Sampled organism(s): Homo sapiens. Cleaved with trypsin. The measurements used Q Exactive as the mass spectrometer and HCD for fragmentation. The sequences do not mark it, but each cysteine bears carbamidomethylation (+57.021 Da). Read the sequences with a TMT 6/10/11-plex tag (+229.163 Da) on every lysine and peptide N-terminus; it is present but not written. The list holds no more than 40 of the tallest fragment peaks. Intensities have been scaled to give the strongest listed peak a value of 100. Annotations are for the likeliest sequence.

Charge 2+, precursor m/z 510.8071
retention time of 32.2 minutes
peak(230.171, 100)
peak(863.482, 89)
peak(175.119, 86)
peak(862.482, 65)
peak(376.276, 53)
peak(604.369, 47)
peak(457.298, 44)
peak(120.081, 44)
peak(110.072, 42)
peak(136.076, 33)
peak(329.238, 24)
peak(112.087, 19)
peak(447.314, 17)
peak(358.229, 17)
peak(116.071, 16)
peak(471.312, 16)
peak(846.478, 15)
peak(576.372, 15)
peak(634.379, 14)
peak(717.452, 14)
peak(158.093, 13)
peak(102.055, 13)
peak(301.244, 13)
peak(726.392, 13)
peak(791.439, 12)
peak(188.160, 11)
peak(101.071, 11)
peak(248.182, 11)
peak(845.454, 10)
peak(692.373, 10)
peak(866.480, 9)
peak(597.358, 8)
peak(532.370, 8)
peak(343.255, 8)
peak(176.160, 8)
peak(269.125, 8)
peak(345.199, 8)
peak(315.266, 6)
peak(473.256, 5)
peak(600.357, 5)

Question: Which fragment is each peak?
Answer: 175.12 = y1+ +R; 358.23 = b2+ +GA; 457.30 = b3+ +V; 604.37 = b4+ +F; 717.45 = b5+ +L; 158.09 = y1-NH3+; 576.37 = a4+; 102.06 = Imm-E; 112.09 = Imm-R-NH3; 120.08 = Imm-F; 230.17 = tag ion

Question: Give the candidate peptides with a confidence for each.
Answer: GAVFLER
Match confidence: probable